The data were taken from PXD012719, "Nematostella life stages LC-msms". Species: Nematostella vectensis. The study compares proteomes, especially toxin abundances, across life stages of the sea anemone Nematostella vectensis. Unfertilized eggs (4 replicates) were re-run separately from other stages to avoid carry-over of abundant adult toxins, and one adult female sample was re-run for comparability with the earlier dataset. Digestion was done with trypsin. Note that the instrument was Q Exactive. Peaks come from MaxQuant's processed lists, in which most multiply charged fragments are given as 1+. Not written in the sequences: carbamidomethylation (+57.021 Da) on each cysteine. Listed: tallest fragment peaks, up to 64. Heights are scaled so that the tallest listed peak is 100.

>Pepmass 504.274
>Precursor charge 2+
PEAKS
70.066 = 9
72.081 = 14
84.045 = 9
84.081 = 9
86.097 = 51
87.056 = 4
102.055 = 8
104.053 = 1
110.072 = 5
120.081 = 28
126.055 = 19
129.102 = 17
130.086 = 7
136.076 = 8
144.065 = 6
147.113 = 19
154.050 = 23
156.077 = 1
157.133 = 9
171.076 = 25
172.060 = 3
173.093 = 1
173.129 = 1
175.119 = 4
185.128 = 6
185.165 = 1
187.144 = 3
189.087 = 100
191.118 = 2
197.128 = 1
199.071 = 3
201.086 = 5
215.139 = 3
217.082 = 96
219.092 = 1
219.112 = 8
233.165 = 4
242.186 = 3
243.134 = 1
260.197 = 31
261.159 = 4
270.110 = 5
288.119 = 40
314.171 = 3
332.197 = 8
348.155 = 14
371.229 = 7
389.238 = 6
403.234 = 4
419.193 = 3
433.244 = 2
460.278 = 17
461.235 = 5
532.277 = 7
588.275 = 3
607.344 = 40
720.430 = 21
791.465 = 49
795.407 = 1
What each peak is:
mz,ion
189.087,a2
217.082,b2
86.097,imm(L/I)
791.465,y7
288.119,b3
607.344,y5
260.197,y2
120.081,imm(F)
720.430,y6
147.113,y1
129.102,y1-H2O
460.278,y4
348.155,int. FAE
84.081,imm(K-NH3)
84.045,imm(E-H2O)
157.133,int. AL-CO
102.055,imm(E)
219.112,int. FA
332.197,int. ALF
371.229,y3-H2O
130.086,y1-NH3
185.128,int. AL
389.238,y3
201.086,int. EA
270.110,b3-H2O
403.234,int. ALFA
233.165,int. LF-CO
261.159,int. LF
314.171,int. EAL
199.071,b2-H2O
242.186,y2-H2O
215.139,int. EL-CO
191.118,int. FA-CO
243.134,int. EL
173.093,int. EA-CO
Putative IDs:
- SEALFAELK, 0.99
Theoretical neutral mass: 1006.5335 Da; Backbone bonds with an ion: 7 of 8; From protein: Peroxisomal multifunctional enzyme type 2 (NEMVEDRAFT_v1g217427, A7STV7); Residues: 613-621; Taxon: Nematostella vectensis; Residues the ladder does not order: S1-E2